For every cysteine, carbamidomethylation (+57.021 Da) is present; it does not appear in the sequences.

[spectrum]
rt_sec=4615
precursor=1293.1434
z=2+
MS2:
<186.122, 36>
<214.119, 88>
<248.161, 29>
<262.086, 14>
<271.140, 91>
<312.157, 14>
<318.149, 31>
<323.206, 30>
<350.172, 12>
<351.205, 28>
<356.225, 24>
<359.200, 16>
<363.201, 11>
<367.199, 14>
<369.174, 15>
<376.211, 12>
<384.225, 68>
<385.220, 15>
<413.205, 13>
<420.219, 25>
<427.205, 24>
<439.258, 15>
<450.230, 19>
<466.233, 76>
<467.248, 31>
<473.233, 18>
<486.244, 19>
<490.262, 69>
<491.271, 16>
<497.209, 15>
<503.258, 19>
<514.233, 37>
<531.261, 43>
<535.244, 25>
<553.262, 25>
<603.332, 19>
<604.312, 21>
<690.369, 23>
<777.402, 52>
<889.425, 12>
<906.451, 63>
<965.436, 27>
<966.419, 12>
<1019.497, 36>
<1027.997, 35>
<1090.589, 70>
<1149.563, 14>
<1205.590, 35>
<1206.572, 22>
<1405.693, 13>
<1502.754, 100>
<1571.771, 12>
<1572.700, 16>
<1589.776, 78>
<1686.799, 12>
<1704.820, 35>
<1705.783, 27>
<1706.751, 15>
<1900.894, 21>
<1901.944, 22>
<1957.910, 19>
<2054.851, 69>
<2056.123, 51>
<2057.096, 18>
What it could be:
1. NVGLM(+15.99)PGPVDSPSLDAIESSINQTK	secure, 99%
Chemical formula: C109H181N29O41S | Intensity explained: 62% | Bond coverage: 15 of 24 | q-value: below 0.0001
Annotation: {"a2": 186.122, "b2": 214.119, "y2": 248.161, "b3": 271.140, "internal-PVD": 312.157, "internal-GLM(+15.99)": 318.149, "internal-PGPV": 351.205, "a4": 356.225, "b4-17": 367.199, "internal-GPVD": 369.174, "b4": 384.225, "internal-PSLD": 413.205, "y4-17": 473.233, "y4": 490.262, "b5-17": 514.233, "b5": 531.261, "internal-PGPVDS": 553.262, "y6": 690.369, "y7": 777.402, "y8-17": 889.425, "y8": 906.451, "y20-17^2+": 1019.497, "y20^2+": 1027.997, "y10": 1090.589, "y22-17^2+": 1149.563, "y11": 1205.590, "y13": 1405.693, "y14": 1502.754, "y15-18": 1571.771, "y15": 1589.776, "y16-18": 1686.799, "y16": 1704.820}

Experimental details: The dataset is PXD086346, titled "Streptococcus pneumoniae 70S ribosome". The sample under study is from Streptococcus pneumoniae TIGR4. Sample conditions: strain: TIGR4; material: purified 70S ribosome; genotype: wild type; extract: in-gel trypsin digest, three gel slices. Peptides were produced with trypsin as the protease. The mass spectrometer used for acquisition was Q Exactive HF.